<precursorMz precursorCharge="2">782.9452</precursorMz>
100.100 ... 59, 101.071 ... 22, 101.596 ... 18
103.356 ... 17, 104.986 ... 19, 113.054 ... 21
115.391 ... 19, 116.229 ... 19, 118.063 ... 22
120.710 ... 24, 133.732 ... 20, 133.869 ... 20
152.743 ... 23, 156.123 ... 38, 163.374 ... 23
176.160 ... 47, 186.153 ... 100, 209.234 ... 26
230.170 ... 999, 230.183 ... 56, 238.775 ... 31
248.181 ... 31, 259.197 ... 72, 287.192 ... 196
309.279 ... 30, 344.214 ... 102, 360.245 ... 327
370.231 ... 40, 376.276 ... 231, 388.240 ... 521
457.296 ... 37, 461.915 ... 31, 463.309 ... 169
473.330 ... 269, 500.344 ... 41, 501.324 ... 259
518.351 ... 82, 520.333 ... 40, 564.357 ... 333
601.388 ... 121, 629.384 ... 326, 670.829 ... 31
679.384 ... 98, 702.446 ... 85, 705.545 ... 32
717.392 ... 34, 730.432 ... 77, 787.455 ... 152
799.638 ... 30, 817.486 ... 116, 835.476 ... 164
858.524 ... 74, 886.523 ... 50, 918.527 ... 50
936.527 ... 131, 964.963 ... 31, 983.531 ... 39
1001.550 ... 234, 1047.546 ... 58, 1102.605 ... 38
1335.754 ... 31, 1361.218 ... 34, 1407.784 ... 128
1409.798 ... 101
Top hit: (+229.16)-GTIQTGVDTSK(+229.16) (prob. 90%)
Elemental formula: C61[13C]8H119N15[15N]2O23
Bond coverage: 10 of 10
Protein match: Perilipin-4 (PLIN4, Q96Q06)
Taxon: Homo sapiens
Residues the ladder does not order: none
Peak labels: 101.071 -> imm Q, 230.170 -> intact tag, 259.197 -> a1, 287.192 -> b1, 360.245 -> a2, 370.231 -> b2-H2O, 376.276 -> y1, 388.240 -> b2, 463.309 -> y2, 473.330 -> a3, 501.324 -> b3, 564.357 -> y3, 601.388 -> a4, 629.384 -> b4, 679.384 -> y4, 730.432 -> b5, 787.455 -> b6, 835.476 -> y6, 858.524 -> a7, 886.523 -> b7, 936.527 -> y7, 983.531 -> b8-H2O, 1001.550 -> b8, 1102.605 -> b9

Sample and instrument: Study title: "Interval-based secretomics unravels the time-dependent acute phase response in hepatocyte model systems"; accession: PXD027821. The material is from Homo sapiens. Experimental condition: material: secretome (cell culture supernatant). Digest: trypsin. The instrument used was Q Exactive.